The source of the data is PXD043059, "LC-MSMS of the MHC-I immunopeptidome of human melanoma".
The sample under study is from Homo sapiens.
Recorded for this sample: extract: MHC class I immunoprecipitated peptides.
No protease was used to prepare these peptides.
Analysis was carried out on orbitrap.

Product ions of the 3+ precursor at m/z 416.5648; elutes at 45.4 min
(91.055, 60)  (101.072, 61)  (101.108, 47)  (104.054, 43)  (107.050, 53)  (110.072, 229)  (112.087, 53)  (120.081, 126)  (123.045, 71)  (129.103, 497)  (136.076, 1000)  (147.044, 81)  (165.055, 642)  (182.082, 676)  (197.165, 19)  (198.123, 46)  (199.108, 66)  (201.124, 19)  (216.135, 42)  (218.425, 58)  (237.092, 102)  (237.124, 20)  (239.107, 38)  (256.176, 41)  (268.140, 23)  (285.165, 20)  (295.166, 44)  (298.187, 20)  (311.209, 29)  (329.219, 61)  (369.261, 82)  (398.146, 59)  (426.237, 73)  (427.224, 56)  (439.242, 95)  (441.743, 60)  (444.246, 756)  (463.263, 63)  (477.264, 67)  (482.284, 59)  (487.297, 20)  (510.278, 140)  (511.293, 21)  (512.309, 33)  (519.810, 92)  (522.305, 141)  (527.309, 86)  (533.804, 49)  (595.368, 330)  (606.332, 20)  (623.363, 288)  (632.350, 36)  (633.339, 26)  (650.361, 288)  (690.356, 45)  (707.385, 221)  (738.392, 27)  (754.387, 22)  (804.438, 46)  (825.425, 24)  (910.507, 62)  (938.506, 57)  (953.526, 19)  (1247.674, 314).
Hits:
1. KSLDPGQRALY (very strong)
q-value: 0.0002
Protein's organism: Homo sapiens
Observed mass: 1246.673 Da
Matched peaks: imm(Q) = 101.072 | a1 = 101.108 | imm(R-NH3) = 112.087 | imm(Y) = 136.076 | y1 = 182.082 | b2-H2O = 198.123 | b2-NH3 = 199.108 | int(SL) = 201.124 | b2 = 216.135 | y2 = 295.166 | b3-H2O = 311.209 | b3 = 329.219 | b4-H2O = 426.237 | b4-NH3 = 427.224 | int(PGQR) = 439.242 | b8(2+) = 441.743 | b4 = 444.246 | b9(2+) = 477.264 | int(PGQRA) = 510.278 | y4 = 522.305 | b10(2+) = 533.804 | int(PGQRAL) = 623.363 | y5-NH3 = 633.339 | y5 = 650.361 | y6-NH3 = 690.356 | y6 = 707.385 | y7 = 804.438 | b9 = 953.526 | p = 1247.674